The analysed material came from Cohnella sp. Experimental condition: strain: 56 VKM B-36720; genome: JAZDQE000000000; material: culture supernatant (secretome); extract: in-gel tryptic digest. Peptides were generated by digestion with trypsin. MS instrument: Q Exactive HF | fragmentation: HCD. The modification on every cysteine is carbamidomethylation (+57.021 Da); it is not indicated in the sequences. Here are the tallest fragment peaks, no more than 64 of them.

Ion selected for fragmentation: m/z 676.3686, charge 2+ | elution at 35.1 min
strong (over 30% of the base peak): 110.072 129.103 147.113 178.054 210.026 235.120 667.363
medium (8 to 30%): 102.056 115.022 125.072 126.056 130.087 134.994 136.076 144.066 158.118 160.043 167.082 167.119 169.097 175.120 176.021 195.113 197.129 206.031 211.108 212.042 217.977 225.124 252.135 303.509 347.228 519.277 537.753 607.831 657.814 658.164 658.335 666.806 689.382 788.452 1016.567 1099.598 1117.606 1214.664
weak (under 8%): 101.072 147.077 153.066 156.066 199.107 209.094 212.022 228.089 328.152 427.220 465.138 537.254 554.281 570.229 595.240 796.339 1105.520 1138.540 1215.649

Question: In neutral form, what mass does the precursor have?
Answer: 1350.723 Da. Working: subtract the proton mass 1.00728 from the m/z, then multiply by 2.

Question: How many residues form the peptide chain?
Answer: A total of 13 residues.

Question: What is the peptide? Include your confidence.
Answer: HPTEVVAVGDTVK, probability 99%

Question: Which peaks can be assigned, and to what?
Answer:
y(1)	147.113
y(3)	347.228
y(5)	519.277
y(7)	689.382
y(8)	788.452
y(10)	1016.567
y(11)	1117.606
y(12)	1214.664
y(12)^2	607.831
b(2)	235.120
y(1)-H2O	129.103
y(1)-NH3	130.087
y(11)-H2O	1099.598
prec-H2O^2	667.363
internal PTE	328.152
internal PTEV	427.220
immonium E	102.056
immonium H	110.072

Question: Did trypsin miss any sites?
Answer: No.

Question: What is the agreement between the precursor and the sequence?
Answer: Compared with the calculated m/z (676.3644), the error amounts to +6.1 ppm.

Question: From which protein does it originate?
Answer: Tex family protein (KB449_20650, A0ABT6TNA5, Cohnella hashimotonis), residues 694 to 706.